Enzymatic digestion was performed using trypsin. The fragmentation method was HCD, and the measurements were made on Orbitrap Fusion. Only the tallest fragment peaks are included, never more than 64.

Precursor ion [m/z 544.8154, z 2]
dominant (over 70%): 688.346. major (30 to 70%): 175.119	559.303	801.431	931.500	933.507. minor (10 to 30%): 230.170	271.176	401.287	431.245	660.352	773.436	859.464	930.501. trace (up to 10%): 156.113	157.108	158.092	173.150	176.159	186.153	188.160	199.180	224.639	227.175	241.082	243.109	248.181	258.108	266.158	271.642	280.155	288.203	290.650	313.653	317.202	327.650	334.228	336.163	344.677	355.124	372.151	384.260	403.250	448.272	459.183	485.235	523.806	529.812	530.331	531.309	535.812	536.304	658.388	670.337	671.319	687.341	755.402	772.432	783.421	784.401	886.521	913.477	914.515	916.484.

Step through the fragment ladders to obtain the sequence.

Precursor record: m/z 544.8154 | charge 2+ | neutral mass 1087.616 Da.

y series from the C-terminal end, starting value H2O + H+ (19.018):
y1 175.119: +156.101 = R
y2 288.203: +113.084 = L/I
y3 401.287: +113.084 = L/I
y4 530.331: +129.044 = E
y5 658.388: +128.057 = Q
y6 772.432: +114.044 = N
Delta (MH+ - last y): 316.19 = S with the terminal +229.16

b series from the N-terminal end, starting value H+ (1.007):
b1 317.202: +316.195 = S with the terminal +229.16
b2 431.245: +114.043 = N
b3 559.303: +128.058 = Q
b4 688.346: +129.043 = E
b5 801.431: +113.085 = L/I
b6 914.515: +113.084 = L/I
From the last b ion to the whole peptide (MH+, less water): 156.10 = R

The sequence assigned to this spectrum is [+229.1629]-SNQEIIR, and its computed mass is 1087.619 Da. Caveat: nothing in these steps tells L from I.

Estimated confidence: very strong, 99%
Fragment ions: 157.108 is y1-H2O; 158.092 is y1-NH3; 175.119 is y1; 199.180 is II-CO internal; 227.175 is II internal; 230.170 is intact tag; 243.109 is NQ internal; 258.108 is QE internal; 271.176 is y2-NH3; 288.203 is y2; 317.202 is b1; 372.151 is NQE internal; 384.260 is y3-NH3; 401.287 is y3; 403.250 is a2; 431.245 is b2; 485.235 is NQEI internal; 530.331 is y4; 531.309 is a3; 535.812 is p-H2O(2+); 536.304 is p-NH3(2+); 559.303 is b3; 658.388 is y5; 660.352 is a4; 670.337 is b4-H2O; 671.319 is b4-NH3; 688.346 is b4; 755.402 is y6-NH3; 772.432 is y6; 773.436 is a5; 783.421 is b5-H2O; 784.401 is b5-NH3; 801.431 is b5; 886.521 is a6; 914.515 is b6